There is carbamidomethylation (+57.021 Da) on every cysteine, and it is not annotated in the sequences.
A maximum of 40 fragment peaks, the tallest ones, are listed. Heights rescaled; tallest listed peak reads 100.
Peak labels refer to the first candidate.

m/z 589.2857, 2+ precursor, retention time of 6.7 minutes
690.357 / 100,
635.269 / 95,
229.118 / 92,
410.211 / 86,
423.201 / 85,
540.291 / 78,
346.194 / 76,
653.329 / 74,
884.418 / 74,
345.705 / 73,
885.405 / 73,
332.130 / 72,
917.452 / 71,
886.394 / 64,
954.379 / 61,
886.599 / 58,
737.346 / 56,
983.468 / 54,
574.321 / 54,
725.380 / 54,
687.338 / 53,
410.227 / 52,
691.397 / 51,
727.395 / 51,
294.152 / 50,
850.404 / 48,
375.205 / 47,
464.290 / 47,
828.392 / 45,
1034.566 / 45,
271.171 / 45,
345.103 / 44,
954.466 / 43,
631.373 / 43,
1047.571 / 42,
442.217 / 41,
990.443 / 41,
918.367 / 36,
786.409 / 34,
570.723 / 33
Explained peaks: -
Peptide candidates: no confident match
Observed mass: 1176.557 Da

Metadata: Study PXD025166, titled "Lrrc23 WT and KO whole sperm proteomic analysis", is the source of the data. Sample species: Mus musculus. Experimental condition: material: sperm; genotype: wild type; extract: urea lysate, trypsin digest. enzyme=trypsin. Source instrument: timsTOF Pro.